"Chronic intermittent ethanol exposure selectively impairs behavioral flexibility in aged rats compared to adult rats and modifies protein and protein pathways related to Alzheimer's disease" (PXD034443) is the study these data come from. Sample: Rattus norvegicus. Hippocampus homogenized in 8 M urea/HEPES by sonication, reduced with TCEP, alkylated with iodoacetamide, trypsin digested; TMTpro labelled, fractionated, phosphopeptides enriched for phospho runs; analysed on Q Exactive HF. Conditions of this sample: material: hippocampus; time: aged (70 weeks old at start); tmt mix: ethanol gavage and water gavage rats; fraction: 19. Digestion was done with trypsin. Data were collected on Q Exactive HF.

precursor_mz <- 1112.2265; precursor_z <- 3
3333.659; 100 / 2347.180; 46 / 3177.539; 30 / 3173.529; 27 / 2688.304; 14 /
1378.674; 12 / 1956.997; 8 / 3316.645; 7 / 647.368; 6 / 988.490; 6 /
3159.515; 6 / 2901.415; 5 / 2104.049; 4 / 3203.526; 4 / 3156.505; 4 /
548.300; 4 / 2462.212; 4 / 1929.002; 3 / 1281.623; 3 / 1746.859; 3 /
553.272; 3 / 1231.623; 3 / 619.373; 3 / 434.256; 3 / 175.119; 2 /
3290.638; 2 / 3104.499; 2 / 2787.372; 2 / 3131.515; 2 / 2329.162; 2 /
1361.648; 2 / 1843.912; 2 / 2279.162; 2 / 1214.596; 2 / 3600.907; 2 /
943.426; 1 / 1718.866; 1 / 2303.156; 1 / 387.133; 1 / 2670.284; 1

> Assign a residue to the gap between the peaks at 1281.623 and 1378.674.
The spacing of 97.051 matches proline (P), whose residue mass is 97.053.

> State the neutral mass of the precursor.
3333.658 Da, found by subtracting 1.00728 from the m/z and multiplying the difference by 3.

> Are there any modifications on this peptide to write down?
Modified: yes (a TMTpro tag on the N-terminus).

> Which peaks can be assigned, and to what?
mz,ion
175.119,y1
553.272,y4
943.426,y7
1281.623,y10
1378.674,y11
2104.049,y18
2347.180,y20
2462.212,y21
2688.304,y23
2787.372,y24
2901.415,y25
434.256,b1
548.300,b2
647.368,b3
988.490,b6
1231.623,b8
1746.859,b13
1843.912,b14
1956.997,b15
2279.162,b18
1361.648,y11-NH3
2329.162,y20-H2O
2670.284,y23-H2O
1214.596,b8-NH3
619.373,a3
1718.866,a13
1929.002,a15

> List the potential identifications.
[TMTpro]-ENVPEDSRPPTGYPLPPQIFNESQYR
Assignment confidence: 99%

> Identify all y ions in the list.
y1, y4, y7, y10, y11, y18, y20, y21, y23, y24 and y25.